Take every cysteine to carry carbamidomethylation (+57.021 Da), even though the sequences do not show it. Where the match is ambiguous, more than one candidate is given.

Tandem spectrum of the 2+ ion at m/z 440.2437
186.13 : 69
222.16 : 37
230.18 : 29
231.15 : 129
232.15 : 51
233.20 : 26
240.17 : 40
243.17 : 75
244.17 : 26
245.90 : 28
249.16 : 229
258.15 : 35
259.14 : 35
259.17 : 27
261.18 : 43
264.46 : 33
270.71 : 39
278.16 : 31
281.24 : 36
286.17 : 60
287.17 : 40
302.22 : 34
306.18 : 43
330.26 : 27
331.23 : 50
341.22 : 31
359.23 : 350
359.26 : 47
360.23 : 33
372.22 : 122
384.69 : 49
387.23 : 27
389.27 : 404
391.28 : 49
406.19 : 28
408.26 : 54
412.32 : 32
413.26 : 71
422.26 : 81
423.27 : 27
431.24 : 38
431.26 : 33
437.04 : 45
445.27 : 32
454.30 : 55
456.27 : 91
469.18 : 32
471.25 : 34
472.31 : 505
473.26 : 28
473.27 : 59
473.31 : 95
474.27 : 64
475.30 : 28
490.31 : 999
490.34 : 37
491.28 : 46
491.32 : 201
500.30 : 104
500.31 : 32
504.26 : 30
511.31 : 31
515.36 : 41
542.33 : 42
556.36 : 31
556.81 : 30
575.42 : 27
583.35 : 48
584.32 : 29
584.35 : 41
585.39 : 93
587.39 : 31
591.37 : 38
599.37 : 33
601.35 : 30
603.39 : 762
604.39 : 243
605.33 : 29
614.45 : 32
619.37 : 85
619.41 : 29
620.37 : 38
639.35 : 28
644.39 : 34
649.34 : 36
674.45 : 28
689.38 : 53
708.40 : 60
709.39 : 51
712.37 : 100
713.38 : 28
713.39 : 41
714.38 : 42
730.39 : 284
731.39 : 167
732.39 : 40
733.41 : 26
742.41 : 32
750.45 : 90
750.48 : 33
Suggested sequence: EFLTKEL
P(correct): 99%
Modifications: none
Formula: C41H66N8O13
Error: -2.4 ppm
Explained intensity: 45%
Bonds covered: 5 of 6
Neutral mass: 878.473 Da
Ions assigned: y2-H2O = 243.17 | a2 = 249.16 | b2-H2O = 259.14 | y2 = 261.18 | b3-H2O or y3-NH3 = 372.22 | y3 = 389.27 | y4 = 490.31 | b4 = 491.32 | y5-H2O = 585.39 | b5-H2O = 601.35 | y5 = 603.39 | y5 13C = 604.39 | b5 = 619.37 | b6-H2O = 730.39 | y6 = 750.45

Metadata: The biological material was derived from Homo sapiens. Conditions of this sample: material: neural retina; clinical group: healthy (no visual impairment). The digest was prepared with chymotrypsin. These spectra were measured on timsTOF Pro 2. The fragment scans are low resolution (about ±0.5 m/z).